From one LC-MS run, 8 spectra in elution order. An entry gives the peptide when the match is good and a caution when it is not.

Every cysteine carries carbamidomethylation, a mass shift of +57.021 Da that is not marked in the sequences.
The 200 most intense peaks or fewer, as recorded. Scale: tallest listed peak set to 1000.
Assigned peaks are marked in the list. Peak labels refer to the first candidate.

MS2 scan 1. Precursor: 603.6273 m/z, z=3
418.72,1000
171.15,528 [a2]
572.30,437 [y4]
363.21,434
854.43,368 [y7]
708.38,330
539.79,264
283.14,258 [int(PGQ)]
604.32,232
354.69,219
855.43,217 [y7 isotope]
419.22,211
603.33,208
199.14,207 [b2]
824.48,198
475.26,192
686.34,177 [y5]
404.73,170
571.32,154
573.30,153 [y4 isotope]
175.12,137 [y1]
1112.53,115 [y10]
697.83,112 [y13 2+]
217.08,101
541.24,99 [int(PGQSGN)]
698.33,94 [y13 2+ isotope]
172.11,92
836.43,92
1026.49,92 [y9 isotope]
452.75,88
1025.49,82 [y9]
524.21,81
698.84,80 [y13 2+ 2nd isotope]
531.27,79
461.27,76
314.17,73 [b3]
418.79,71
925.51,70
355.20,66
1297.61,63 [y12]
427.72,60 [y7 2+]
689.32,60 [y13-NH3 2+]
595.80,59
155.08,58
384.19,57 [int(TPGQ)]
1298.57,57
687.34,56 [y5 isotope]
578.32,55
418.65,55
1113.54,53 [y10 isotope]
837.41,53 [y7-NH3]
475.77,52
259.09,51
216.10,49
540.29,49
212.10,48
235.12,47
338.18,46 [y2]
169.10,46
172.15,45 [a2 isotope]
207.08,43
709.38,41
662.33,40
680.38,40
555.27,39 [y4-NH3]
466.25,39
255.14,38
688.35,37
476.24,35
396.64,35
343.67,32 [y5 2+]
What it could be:
  VVN(+0.98)TPGQSGNPANPHYR	0.90
Precursor mass error: -0.0 ppm

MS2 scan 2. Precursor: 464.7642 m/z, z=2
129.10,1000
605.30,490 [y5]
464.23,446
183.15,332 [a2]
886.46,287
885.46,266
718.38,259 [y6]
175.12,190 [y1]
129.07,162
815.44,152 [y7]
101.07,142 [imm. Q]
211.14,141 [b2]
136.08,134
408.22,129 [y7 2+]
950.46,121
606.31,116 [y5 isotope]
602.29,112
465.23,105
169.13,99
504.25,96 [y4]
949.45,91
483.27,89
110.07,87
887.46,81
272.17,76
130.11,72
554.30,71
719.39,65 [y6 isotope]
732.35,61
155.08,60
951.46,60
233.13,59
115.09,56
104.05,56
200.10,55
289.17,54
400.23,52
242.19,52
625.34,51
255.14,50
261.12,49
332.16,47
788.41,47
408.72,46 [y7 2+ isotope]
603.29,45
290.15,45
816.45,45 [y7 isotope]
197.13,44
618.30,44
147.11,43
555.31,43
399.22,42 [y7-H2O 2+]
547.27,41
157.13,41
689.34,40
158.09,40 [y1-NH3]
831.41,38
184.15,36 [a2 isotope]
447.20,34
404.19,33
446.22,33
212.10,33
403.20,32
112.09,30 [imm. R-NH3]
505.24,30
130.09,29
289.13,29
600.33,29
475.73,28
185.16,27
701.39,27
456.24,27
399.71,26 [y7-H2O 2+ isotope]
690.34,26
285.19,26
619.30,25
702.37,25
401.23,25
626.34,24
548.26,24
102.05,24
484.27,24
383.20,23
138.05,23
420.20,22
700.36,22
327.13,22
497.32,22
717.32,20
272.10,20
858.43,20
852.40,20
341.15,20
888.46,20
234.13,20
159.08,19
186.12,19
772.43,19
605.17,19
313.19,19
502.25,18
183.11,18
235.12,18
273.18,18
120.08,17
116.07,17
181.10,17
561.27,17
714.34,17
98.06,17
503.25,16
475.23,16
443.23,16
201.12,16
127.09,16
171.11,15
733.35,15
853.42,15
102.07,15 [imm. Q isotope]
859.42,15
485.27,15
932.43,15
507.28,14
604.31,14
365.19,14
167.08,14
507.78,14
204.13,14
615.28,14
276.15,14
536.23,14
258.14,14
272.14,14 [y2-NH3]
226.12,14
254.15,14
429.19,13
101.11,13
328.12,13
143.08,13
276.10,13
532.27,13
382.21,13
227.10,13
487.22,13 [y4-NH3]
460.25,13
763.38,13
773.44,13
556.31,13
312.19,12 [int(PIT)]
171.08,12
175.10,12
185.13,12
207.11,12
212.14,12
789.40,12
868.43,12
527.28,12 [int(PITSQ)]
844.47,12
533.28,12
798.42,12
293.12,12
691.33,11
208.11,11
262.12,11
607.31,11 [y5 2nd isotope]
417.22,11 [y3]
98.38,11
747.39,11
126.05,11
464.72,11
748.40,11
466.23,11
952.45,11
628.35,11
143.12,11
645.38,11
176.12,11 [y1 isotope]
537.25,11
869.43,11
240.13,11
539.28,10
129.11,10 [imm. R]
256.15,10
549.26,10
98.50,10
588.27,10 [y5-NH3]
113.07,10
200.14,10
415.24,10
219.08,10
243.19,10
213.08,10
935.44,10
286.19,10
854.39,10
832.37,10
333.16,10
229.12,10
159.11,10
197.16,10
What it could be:
  IPITSQNR	0.99
Precursor mass error: +0.1 ppm
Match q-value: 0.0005
Peptide ends: one end was not made by the enzyme

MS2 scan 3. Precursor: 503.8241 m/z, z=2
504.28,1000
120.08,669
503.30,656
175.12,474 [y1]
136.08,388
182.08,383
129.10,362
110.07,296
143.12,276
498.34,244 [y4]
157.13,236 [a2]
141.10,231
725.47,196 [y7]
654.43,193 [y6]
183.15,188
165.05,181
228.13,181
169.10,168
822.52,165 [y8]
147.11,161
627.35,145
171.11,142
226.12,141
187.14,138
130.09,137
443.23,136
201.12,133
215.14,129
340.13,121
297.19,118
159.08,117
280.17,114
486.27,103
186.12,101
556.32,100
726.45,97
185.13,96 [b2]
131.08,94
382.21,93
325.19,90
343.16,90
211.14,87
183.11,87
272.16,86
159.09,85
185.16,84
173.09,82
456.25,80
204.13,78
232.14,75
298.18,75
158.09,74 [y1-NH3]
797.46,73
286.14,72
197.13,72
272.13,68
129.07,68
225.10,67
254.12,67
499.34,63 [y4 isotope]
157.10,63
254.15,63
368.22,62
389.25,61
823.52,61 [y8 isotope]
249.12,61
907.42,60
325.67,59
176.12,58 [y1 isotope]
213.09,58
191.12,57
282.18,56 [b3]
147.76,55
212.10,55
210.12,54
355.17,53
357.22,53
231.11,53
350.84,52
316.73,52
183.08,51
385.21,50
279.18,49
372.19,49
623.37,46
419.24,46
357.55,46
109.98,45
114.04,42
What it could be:
  ALPAGVPIIR	0.99
Precursor mass error: +0.1 ppm
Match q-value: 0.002
Peptide ends: one end was not made by the enzyme

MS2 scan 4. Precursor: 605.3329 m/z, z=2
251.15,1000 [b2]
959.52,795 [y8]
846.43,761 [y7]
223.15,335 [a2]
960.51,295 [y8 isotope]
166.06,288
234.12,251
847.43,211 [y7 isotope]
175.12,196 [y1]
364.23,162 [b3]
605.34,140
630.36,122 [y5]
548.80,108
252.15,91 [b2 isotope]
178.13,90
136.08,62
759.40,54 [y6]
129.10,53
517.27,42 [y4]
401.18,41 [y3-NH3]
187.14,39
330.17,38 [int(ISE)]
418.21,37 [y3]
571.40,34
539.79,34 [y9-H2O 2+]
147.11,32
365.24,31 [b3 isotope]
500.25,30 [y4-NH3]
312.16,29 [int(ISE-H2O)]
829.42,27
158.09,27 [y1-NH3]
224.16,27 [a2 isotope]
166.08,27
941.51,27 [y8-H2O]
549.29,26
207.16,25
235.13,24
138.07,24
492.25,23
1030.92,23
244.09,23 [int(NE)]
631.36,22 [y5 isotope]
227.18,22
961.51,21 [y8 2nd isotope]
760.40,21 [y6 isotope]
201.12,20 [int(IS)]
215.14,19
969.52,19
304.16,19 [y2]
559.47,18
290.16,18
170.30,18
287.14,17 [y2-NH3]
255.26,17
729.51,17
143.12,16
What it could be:
  LHISEIVNER	0.99
Precursor mass error: -0.1 ppm
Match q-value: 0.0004
Peptide ends: one end was not made by the enzyme

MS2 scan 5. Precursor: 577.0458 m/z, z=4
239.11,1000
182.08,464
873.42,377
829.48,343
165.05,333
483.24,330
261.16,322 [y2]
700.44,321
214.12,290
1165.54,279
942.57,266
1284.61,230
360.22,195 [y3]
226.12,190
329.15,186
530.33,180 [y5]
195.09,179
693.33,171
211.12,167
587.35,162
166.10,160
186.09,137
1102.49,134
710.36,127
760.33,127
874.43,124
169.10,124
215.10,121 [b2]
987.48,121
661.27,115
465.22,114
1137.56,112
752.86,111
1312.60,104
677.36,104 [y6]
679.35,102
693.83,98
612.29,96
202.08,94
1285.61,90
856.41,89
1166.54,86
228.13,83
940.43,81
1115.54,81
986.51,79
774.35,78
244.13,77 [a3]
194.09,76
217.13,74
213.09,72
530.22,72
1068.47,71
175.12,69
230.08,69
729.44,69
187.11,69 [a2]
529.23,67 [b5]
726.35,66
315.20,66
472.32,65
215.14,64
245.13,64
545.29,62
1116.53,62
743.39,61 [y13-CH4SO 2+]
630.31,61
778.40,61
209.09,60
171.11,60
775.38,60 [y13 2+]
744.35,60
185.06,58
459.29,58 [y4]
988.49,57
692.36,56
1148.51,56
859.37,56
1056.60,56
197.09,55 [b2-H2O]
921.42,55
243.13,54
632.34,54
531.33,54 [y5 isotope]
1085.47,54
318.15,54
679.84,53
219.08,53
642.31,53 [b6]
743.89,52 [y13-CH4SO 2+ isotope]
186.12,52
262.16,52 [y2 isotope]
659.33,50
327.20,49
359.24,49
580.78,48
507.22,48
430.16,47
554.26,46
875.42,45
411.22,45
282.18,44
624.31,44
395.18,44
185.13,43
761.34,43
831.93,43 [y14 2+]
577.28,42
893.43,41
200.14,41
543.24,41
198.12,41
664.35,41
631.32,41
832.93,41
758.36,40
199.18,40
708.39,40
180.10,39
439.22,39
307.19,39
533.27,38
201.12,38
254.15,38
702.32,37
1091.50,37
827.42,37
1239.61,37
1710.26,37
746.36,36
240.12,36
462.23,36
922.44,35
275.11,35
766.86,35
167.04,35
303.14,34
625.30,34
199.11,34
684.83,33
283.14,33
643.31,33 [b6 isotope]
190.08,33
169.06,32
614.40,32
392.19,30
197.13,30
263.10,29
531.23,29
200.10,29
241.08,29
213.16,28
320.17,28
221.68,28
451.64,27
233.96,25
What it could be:
  VDGQELLVMREEDIM(+15.99)AVVNK at M+1	0.80
  VDGQELLVM(+15.99)REEDIMAVVNK at M+1	0.10
Same sequence; the site is what is uncertain.

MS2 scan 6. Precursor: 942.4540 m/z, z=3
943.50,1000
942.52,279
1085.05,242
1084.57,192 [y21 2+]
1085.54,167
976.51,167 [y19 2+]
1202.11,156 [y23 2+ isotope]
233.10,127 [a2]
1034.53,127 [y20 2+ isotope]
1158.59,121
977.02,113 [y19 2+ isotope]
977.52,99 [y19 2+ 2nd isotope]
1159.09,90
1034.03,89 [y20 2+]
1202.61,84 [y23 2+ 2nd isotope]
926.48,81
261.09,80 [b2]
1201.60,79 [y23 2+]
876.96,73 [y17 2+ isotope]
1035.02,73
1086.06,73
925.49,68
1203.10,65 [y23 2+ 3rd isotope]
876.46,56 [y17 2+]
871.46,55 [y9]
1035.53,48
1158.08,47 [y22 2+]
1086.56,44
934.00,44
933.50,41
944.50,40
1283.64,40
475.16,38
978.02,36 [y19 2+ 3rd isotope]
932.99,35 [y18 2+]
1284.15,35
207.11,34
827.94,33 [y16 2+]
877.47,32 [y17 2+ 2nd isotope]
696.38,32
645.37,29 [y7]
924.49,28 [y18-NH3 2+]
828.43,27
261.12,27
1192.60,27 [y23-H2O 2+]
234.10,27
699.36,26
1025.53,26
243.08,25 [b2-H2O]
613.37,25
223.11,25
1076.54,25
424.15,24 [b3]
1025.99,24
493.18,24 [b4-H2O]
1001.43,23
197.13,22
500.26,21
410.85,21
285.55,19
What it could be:
  EMYSFTDSLN(-17.03)GENLTLRPEGTAAAVR	0.35

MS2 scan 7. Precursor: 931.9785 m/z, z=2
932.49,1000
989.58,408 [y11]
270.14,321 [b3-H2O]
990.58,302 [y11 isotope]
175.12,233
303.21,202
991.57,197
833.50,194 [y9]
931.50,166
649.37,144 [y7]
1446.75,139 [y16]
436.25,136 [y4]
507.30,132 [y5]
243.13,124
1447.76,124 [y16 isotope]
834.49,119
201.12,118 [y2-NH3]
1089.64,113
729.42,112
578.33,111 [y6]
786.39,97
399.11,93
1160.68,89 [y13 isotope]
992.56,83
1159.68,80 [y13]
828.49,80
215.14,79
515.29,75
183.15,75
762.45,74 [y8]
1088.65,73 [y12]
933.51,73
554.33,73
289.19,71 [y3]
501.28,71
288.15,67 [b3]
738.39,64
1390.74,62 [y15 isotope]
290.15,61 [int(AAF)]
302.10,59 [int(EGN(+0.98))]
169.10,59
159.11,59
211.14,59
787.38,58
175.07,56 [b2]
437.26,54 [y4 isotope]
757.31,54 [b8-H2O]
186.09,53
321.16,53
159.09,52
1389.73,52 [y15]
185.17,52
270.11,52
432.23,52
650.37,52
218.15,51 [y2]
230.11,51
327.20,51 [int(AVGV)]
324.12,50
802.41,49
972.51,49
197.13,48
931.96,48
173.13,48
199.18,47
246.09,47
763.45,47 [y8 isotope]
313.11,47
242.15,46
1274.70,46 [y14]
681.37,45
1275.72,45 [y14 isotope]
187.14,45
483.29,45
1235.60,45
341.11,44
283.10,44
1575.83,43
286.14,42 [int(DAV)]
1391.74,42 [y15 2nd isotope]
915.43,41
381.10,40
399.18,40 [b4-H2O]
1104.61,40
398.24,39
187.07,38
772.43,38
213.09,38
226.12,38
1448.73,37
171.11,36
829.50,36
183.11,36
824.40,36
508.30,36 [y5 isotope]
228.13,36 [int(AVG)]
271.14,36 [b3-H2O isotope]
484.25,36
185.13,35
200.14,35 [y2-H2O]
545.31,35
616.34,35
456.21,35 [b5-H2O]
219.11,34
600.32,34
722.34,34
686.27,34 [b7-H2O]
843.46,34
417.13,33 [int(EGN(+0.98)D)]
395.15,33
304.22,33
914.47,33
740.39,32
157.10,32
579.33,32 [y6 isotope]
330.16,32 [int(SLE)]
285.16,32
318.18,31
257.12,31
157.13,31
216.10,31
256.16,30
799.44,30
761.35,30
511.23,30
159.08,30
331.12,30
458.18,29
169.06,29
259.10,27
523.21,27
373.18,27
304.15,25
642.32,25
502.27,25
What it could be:
  SSLEGN(+0.98)DAVGVALAAAFAAK	0.99
Precursor mass error: +0.2 ppm
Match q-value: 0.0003

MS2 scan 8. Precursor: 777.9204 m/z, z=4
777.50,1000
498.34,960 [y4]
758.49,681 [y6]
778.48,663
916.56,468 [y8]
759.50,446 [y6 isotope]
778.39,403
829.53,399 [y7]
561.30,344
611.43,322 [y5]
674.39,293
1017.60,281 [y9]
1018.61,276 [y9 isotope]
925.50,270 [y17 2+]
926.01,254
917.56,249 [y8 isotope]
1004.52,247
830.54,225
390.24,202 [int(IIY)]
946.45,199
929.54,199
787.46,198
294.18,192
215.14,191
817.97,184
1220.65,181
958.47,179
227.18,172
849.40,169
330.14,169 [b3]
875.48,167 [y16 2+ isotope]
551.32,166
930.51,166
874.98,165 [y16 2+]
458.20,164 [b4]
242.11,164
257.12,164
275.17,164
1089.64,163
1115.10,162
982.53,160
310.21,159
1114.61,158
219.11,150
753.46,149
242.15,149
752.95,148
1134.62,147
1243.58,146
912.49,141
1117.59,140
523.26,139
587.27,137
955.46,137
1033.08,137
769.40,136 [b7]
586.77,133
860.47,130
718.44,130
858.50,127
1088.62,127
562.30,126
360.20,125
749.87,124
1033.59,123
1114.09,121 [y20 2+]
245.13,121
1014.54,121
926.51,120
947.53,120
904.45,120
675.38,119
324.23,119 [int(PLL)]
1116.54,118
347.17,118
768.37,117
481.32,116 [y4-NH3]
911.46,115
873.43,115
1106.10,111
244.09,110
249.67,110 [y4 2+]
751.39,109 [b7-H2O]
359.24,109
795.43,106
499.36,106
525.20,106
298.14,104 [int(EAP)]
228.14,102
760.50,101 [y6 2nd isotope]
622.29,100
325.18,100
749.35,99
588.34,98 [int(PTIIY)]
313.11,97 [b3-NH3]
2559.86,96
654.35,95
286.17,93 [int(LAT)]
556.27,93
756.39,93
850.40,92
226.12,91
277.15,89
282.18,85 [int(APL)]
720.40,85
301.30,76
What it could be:
  SNQQPTIIYTLTDEAPLLATSAFLPIIR, carrying a sodium ion in place of a proton (+21.982 Da) at an undetermined site	0.40

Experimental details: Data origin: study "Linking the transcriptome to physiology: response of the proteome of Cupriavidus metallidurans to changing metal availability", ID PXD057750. organism=Cupriavidus metallidurans CH34. Protein cleavage by trypsin. Run on Orbitrap Exploris 480, fragmented with HCD.